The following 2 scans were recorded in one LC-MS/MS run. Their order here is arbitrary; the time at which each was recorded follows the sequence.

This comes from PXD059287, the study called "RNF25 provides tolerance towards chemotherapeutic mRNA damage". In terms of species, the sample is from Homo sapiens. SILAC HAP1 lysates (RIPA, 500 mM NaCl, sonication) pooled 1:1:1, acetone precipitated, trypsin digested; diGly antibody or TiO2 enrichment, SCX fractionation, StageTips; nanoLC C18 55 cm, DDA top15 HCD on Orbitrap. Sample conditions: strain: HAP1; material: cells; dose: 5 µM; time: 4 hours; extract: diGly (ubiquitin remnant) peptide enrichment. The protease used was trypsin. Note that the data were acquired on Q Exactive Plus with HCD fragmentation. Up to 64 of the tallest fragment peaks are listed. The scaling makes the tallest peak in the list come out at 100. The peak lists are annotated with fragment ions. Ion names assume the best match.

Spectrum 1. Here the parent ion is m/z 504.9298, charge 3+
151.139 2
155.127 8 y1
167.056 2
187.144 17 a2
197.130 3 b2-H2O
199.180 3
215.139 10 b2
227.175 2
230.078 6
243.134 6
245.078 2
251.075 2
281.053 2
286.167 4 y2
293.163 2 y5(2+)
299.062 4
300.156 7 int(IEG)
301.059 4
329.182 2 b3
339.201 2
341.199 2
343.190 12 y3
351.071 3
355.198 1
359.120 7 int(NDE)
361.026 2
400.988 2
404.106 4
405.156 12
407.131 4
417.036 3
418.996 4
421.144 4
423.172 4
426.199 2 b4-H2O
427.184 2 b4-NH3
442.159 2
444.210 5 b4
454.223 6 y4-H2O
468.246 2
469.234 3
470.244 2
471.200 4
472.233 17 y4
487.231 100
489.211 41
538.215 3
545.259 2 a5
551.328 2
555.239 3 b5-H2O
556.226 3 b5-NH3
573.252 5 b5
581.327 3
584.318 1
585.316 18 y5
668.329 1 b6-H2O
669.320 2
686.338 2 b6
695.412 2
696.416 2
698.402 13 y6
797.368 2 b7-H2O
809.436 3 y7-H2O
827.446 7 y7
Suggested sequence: TLNDELEIIEGMK[Label:13C(6)15N(2)] [0.99]
tR = 70.1 min

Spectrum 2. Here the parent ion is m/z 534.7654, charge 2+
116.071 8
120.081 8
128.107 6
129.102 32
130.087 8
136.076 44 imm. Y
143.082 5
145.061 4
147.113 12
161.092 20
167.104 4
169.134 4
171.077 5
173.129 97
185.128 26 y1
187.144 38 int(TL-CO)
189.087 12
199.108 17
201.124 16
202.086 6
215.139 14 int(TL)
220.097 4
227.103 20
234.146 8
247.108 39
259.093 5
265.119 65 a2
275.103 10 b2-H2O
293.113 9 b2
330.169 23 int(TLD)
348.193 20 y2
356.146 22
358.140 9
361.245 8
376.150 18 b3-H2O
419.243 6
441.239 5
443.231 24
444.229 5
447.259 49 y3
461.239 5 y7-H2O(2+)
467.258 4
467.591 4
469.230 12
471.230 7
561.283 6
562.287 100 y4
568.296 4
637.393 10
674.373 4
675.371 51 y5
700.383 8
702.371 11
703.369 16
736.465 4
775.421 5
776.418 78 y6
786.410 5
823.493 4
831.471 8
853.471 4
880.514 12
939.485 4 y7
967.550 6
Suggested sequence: EYTLDVYR[Label:13C(6)15N(4)] [0.99]
tR = 46.1 min